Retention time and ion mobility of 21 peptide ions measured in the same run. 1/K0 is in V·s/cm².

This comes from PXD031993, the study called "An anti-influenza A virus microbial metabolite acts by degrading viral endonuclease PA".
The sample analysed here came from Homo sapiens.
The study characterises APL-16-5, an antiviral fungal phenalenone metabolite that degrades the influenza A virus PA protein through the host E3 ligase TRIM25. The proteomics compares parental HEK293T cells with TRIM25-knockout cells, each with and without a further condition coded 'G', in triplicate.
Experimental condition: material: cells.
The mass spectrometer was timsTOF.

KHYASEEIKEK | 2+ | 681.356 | 6.9 min | 0.972
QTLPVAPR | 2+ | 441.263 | 22.0 min | 0.818
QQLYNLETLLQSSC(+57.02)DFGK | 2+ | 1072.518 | 80.2 min | 1.217
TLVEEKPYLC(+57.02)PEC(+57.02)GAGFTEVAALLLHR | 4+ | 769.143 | 81.5 min | 0.985
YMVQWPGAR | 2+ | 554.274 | 45.5 min | 0.885
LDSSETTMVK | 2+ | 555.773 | 16.2 min | 0.872
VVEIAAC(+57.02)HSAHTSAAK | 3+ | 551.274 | 8.7 min | 0.867
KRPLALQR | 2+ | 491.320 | 7.5 min | 0.850
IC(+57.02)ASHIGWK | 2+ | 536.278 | 21.2 min | 0.880
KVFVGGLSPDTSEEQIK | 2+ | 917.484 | 36.6 min | 1.134
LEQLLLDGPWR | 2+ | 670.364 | 69.9 min | 0.960
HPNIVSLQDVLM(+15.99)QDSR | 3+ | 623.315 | 55.2 min | 0.848
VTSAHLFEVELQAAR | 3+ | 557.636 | 50.2 min | 0.842
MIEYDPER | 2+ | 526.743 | 24.2 min | 0.880
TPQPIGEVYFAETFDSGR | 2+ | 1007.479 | 70.1 min | 1.169
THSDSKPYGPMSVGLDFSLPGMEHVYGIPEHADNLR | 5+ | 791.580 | 69.8 min | 1.053
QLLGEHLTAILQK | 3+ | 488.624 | 52.6 min | 0.869
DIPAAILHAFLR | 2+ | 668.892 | 83.3 min | 1.031
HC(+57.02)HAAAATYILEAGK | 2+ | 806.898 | 24.4 min | 1.097
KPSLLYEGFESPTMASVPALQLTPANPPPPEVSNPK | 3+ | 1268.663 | 76.8 min | 1.152
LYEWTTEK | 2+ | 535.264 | 30.9 min | 0.866